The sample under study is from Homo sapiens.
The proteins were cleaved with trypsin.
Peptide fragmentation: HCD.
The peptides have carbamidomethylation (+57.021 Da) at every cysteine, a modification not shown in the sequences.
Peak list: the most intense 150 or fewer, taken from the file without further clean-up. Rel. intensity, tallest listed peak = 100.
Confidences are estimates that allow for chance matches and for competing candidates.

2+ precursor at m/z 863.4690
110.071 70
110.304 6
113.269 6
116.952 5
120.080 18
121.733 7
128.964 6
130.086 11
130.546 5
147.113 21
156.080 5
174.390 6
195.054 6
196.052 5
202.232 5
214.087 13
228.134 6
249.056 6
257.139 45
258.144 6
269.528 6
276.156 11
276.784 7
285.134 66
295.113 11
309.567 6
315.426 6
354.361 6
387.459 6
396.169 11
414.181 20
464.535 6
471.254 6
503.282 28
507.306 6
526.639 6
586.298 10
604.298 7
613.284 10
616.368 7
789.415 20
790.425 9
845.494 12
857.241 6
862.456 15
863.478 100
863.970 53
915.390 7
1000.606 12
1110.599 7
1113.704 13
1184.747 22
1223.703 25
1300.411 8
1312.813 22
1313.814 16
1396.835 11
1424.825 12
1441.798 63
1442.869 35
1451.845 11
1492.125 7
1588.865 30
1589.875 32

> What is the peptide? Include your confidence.
HFEQAIERVIGGLEK
ID confidence: 99%
Other contenders: none found

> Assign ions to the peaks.
110.07 → imm H
120.08 → imm F
130.09 → y1-NH3
147.11 → y1
228.13 → IGG internal
257.14 → a2
258.14 → y2-H2O
276.16 → y2
285.13 → b2
396.17 → b3-H2O
414.18 → b3
503.28 → y5
616.37 → y6
1441.80 → y13
1588.87 → y14
1589.88 → y14 iso1

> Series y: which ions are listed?
y1, y2, y5, y6, y13 and y14.

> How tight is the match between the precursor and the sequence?
Calculated m/z: 863.4678; error: +1.4 ppm.

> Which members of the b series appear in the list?
b2 and b3.